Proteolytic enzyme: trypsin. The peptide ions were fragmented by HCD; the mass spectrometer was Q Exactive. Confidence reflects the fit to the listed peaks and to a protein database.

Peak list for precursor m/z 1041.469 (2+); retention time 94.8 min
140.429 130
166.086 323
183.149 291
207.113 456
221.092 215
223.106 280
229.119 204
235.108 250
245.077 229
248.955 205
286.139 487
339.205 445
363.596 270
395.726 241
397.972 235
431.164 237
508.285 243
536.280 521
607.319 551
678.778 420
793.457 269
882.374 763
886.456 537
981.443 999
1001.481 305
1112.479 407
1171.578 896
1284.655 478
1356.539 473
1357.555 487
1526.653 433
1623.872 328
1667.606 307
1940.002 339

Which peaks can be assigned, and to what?
166.086 (y1 +F); 223.106 (y2 +G); 286.139 (b3 +ADV); 536.280 (b5 +LH); 607.319 (b6 +A); 882.374 (b8 +C(cam)D); 981.443 (b9 +V); 1112.479 (b10 +M); 1356.539 (b12 +ED); 678.778 (b12^2); 1526.653 (b14 +LG); 508.285 (a5); 207.113 (internal AY-28); 221.092 (internal YG); 229.119 (internal DL); 235.108 (internal AY); 245.077 (internal ED)

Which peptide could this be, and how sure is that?
ADVLHAC(cam)DVMEDLGVAYGF
Posterior probability: 0.99

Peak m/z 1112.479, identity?
The signal at m/z 1112.479 is annotated b10: the first 10 residues (ADVLHACDVM), charge 1+.

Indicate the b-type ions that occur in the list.
b3, b5, b6, b8, b9, b10, b12 and b14.

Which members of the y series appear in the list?
y1 and y2.